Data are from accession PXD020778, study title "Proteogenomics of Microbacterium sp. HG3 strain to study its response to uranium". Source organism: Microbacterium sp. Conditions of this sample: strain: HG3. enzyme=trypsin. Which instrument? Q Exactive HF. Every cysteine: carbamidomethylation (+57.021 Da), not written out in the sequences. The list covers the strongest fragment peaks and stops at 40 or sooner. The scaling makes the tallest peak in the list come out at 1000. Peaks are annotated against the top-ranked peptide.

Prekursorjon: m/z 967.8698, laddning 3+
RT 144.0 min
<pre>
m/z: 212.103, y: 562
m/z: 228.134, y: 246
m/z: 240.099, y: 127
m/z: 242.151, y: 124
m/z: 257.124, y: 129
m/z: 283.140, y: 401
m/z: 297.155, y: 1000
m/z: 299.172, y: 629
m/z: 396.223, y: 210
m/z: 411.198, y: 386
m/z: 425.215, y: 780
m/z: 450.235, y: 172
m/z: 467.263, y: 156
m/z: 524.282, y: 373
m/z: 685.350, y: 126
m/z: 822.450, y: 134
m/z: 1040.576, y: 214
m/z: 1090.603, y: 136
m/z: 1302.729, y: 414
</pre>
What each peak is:
| m/z | ion |
|---|---|
| 1040.576 | y18^2+ |
| 299.172 | b3 |
| 396.223 | b4 |
| 467.263 | b5 |
| 822.450 | b8 |
| 450.235 | b5-NH3 |
| 228.134 | internal LGG |
| 283.140 | internal NPA |
| 297.155 | internal PAQ |
| 411.198 | internal NPAQ |
| 425.215 | internal PAQQ |
| 524.282 | internal PAQQV |
Proposed peptides:
#1 ALNPAQQVVQIVNEELVQILGGEQRR - 60%
Neutral mass: 2900.588 Da